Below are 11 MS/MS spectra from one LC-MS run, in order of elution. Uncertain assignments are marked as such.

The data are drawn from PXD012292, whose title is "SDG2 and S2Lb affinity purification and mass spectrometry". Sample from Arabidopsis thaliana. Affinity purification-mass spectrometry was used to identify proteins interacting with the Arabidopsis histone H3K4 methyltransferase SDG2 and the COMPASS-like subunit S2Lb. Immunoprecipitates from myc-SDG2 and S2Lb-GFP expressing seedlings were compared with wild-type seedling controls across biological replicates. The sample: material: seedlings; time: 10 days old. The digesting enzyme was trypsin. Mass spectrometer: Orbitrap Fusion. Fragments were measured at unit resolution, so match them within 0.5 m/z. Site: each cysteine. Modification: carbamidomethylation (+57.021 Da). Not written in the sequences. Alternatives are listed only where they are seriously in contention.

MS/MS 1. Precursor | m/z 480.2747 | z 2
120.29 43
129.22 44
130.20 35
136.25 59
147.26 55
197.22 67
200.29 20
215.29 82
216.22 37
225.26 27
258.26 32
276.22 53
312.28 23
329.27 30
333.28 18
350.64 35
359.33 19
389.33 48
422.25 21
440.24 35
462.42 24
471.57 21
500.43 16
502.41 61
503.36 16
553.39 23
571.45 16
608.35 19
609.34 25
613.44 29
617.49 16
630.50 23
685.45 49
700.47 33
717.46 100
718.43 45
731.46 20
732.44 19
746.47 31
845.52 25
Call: ELSQLLEK (0.99)
Formula: C42H74N10O15; Precursor mass error: +1.4 ppm
Ion assignments: 129.22 = y1-H2O, 147.26 = y1, 215.29 = a2, 225.26 = b2-H2O, 276.22 = y2, 312.28 = b3-H2O, 359.33 = y6 2+, 389.33 = y3, 440.24 = b4-H2O, 471.57 = p-H2O 2+, 502.41 = y4, 503.36 = y4 13C, 553.39 = b5-H2O, 571.45 = b5, 613.44 = y5-NH3, 630.50 = y5, 717.46 = y6, 718.43 = y6 13C

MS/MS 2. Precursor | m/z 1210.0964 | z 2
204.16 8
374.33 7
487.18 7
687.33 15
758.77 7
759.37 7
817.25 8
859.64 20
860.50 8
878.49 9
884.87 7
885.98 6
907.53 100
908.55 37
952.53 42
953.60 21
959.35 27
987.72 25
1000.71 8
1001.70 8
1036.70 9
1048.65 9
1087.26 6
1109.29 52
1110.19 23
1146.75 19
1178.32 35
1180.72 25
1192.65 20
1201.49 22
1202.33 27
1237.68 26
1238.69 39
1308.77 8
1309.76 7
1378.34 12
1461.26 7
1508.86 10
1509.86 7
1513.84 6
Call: SDAGDKISHHEEIIEAANEVVR (0.90)
Formula: C101H163N31O38; Precursor mass error: +0.3 ppm
Ion assignments: 687.33 = b7 or y6, 959.35 = b18 2+, 987.72 = y17 2+, 1000.71 = y9, 1048.65 = b10, 1109.29 = y20 2+, 1508.86 = y13, 1509.86 = y13 13C

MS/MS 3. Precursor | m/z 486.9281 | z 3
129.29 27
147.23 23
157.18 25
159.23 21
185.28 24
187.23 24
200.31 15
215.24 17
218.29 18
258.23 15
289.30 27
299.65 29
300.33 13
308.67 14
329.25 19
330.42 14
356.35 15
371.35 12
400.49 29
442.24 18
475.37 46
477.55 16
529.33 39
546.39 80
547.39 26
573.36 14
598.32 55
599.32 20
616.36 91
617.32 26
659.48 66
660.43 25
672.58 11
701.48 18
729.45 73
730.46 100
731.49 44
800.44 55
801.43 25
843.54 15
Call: RENESLALAWAAK (0.99)
Formula: C64H103N19O20; Precursor mass error: -0.1 ppm
Ion assignments: 129.29 = a1 or y1-H2O, 147.23 = y1, 159.23 = imm W, 218.29 = y2, 258.23 = a2, 289.30 = y3, 308.67 = b5 2+, 356.35 = b6-H2O 2+, 475.37 = y4, 529.33 = b4, 546.39 = y5, 547.39 = y5 13C, 598.32 = b5-H2O, 616.36 = b5, 617.32 = b5 13C, 659.48 = y6, 660.43 = y6 13C, 729.45 = b6, 730.46 = y7, 731.49 = y7 13C, 800.44 = b7, 801.43 = b7 13C, 843.54 = y8

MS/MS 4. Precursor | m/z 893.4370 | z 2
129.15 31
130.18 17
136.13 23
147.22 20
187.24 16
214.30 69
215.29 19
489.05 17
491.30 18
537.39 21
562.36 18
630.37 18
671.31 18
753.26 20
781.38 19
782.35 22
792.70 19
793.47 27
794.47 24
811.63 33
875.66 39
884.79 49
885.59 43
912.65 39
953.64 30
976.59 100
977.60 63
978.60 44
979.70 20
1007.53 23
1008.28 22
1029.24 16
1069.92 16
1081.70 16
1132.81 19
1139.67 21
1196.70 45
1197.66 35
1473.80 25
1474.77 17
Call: VNVGGYGYPAM(ox)VAMNVK (0.99)
Formula: C79H124N20O23S2; Precursor mass error: +0.3 ppm; Protein match: Protein disulfide-isomerase 2-3 (PDIL2-3, O48773)
Ion assignments: 129.15 = y1-H2O, 136.13 = imm Y, 147.22 = y1, 214.30 = b2, 489.05 = y9 2+, 491.30 = y4, 562.36 = y5, 630.37 = b7-NH3, 793.47 = b8-NH3, 884.79 = p-H2O 2+, 976.59 = y9, 977.60 = y9 13C, 1139.67 = y10, 1196.70 = y11, 1197.66 = y11 13C, 1473.80 = y14, 1474.77 = y14 13C

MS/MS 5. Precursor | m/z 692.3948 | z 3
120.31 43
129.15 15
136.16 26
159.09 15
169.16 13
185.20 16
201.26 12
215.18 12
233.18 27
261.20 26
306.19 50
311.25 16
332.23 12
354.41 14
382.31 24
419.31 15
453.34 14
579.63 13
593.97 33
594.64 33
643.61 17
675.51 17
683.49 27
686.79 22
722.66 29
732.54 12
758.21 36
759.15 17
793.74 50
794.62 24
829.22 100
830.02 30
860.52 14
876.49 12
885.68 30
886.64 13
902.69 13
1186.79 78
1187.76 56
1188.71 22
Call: SAFIAAAASVPSYLLNRPVK (0.90)
Formula: C96H155N25O26; Precursor mass error: +2.4 ppm
Ion assignments: 120.31 = imm F, 129.15 = y1-H2O, 136.16 = imm Y, 159.09 = b2, 306.19 = b3, 419.31 = b4, 593.97 = y10 2+, 643.61 = y11 2+, 675.51 = b14 2+, 722.66 = y13 2+, 758.21 = y14 2+, 793.74 = y15 2+, 829.22 = y16 2+, 876.49 = y17-H2O 2+, 885.68 = y17 2+, 1186.79 = y10, 1187.76 = y10 13C

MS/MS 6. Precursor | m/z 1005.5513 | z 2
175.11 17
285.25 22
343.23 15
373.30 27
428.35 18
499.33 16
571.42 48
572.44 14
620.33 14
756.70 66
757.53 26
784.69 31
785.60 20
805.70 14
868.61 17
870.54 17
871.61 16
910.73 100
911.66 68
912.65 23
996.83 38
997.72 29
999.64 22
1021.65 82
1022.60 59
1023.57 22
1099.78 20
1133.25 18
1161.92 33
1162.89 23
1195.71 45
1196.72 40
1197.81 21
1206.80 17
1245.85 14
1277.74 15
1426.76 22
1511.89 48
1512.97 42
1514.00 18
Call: GINLTPHAYNPVIQGLFR (0.90)
Formula: C93H144N26O24; Precursor mass error: +1.7 ppm; Protein match: Pentatricopeptide repeat-containing protein At3g53700, chloroplastic (MEE40, Q9LFF1)
Ion assignments: 175.11 = y1, 285.25 = b3, 499.33 = b5, 620.33 = y5, 756.70 = y13 2+, 996.83 = p-H2O 2+, 1206.80 = y10, 1277.74 = y11 or b12, 1511.89 = y13, 1512.97 = y13 13C

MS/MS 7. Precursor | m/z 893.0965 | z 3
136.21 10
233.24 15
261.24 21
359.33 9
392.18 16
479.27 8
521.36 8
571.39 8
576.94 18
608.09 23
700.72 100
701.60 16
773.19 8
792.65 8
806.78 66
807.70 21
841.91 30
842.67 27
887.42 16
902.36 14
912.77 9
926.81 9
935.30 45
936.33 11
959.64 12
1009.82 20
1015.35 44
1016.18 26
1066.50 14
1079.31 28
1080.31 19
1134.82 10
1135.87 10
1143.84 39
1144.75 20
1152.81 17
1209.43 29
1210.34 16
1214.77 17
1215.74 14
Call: M(ox)LMEQCWAPDPFVRPAFPEIAR (0.85); alternatively something unlisted (0.15)
Formula: C121H181N31O32S3; Precursor mass error: +1.0 ppm
Ion assignments: 233.24 = a2, 261.24 = b2 or b4 2+, 359.33 = y3, 392.18 = b3, 521.36 = b4, 700.72 = y12 2+, 806.78 = y14 2+ or y20 3+, 841.91 = y15 2+, 887.42 = p-H2O 3+, 935.30 = y16 2+, 1015.35 = y17 2+, 1066.50 = b8, 1079.31 = y18 2+, 1143.84 = y19 2+, 1209.43 = y20 2+

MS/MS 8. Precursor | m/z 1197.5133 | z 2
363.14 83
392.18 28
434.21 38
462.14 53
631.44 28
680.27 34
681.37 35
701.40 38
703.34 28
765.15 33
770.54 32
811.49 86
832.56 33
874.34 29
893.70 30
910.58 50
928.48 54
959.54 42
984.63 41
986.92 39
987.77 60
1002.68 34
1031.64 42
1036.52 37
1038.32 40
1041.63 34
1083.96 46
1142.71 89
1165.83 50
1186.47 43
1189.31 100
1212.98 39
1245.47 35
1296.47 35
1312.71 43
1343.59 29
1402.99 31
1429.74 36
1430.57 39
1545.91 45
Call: CSDVSSTIDSSLTMVMGDDM(ox)VK (0.75); alternatively CSDVSSTIDSSLTMVM(ox)GDDMVK (0.10)
The site of the modification is ambiguous.
Ion assignments (best match): 363.14 = b3, 462.14 = b4, 680.27 = y6, 811.49 = y7, 832.56 = b8-H2O, 910.58 = y8, 1041.63 = y9, 1142.71 = y10, 1429.74 = y13, 1430.57 = y13 13C

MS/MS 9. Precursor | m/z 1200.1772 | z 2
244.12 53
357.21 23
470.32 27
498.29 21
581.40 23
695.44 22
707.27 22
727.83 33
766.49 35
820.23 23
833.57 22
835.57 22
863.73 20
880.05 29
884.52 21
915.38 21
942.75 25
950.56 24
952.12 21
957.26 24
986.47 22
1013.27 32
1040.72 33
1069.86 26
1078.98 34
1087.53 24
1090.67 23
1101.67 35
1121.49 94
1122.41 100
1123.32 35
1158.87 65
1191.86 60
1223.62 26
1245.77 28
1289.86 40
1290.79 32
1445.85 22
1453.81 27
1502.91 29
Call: LLGDVTIANGGVMPNIHNLLLPK (0.90)
Formula: C108H183N29O30S; Precursor mass error: -0.3 ppm
Ion assignments: 244.12 = y2, 357.21 = y3, 470.32 = y4 or a5, 498.29 = b5, 581.40 = b6-H2O, 942.75 = y18-H2O 2+, 1078.98 = b21 2+, 1087.53 = y21 2+, 1158.87 = y10, 1223.62 = b13-H2O, 1289.86 = y11, 1290.79 = y11 13C, 1445.85 = y13, 1502.91 = y14

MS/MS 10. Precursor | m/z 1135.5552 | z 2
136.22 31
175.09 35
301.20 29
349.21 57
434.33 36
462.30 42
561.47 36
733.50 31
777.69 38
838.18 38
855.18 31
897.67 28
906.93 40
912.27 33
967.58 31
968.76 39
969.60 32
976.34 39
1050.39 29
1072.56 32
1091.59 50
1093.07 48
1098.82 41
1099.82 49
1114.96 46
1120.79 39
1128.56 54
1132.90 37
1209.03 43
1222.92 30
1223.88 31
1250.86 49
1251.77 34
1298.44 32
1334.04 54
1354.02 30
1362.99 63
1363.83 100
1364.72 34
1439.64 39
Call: GAYGIVCSVLDTETNELVAMK (0.90)
Formula: C97H160N24O34S2; Precursor mass error: -0.5 ppm
Ion assignments: 136.22 = imm Y, 349.21 = b4 or y3, 434.33 = a5, 462.30 = b5, 561.47 = y5, 1250.86 = y11, 1251.77 = y11 13C, 1363.83 = y12, 1364.72 = y12 13C

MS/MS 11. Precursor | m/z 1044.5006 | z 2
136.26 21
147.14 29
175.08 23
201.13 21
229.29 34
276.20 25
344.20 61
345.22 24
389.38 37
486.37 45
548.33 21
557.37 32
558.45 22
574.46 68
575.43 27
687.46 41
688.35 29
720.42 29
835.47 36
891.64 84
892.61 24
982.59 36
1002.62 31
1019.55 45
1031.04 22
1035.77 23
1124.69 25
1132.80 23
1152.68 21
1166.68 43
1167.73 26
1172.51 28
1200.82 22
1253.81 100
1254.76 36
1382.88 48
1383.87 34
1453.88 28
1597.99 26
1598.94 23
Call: DLDFGSAESFQGFLGQLEK (0.99)
Formula: C94H138N22O32; Precursor mass error: +0.9 ppm
Ion assignments: 147.14 = y1, 201.13 = a2, 229.29 = b2, 276.20 = y2, 344.20 = b3, 389.38 = y3, 548.33 = b5, 574.46 = y5, 575.43 = y5 13C, 687.46 = y6, 835.47 = b8, 891.64 = y8, 892.61 = y8 13C, 1002.62 = y9-NH3, 1019.55 = y9, 1035.77 = p-H2O 2+, 1166.68 = y10, 1167.73 = y10 13C, 1253.81 = y11, 1382.88 = y12, 1383.87 = y12 13C, 1453.88 = y13, 1597.99 = y15, 1598.94 = y15 13C